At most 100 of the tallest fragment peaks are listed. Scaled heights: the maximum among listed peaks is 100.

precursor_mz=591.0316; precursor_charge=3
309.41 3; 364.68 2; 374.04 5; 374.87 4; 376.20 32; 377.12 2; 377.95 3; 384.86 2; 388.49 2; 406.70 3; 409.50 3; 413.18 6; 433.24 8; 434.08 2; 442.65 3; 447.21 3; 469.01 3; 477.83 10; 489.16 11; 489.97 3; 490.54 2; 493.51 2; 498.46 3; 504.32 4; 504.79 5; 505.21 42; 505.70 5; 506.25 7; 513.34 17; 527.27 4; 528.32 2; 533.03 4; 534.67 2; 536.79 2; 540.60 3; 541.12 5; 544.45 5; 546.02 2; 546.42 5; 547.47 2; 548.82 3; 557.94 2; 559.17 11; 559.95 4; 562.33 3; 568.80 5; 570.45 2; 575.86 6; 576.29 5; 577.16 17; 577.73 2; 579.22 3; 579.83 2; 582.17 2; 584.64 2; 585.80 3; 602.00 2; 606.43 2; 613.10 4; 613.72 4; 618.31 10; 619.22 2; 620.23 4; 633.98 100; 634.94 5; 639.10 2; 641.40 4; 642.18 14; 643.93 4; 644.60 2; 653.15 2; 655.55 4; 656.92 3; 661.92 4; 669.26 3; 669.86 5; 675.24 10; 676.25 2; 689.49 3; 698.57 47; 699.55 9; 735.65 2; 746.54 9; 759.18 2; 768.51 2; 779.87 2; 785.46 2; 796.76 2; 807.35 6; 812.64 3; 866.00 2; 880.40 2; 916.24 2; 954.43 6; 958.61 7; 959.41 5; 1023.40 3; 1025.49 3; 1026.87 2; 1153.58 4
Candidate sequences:
1) (tmt)-AILQLGEAQIEK(tmt) 99%
Elemental formula: C74[13C]8H141N17[15N]2O23 | Share of listed intensity explained: 51% | Source protein: RNA polymerase-associated protein RapA (rapA, P60241) | Protein positions: 886-897 | Organism: Escherichia coli | Cleavage: one end was not made by the enzyme | Residues the ladder does not order: A1-L3, G6-E7
Annotation: 376.20 is y1; 377.12 is y1 13C; 477.83 is b7++; 505.21 is y2; 513.34 is b8++; 527.27 is b3; 559.17 is y8++; 577.16 is b9++; 618.31 is y3; 619.22 is y3 13C; 633.98 is b10++; 698.57 is b11++; 746.54 is y4; 768.51 is b5; 954.43 is b7; 1025.49 is b8; 1153.58 is b9

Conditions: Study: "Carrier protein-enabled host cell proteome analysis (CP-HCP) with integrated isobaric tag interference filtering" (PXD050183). Organism of origin: Escherichia coli. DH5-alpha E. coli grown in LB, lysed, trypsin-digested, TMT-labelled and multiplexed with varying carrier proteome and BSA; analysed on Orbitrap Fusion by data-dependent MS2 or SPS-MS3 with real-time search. The enzyme used for digestion was trypsin. Fragmentation was carried out by CID, with Orbitrap Fusion as the instrument. Fragment masses are of low resolution, good to about 0.5 m/z.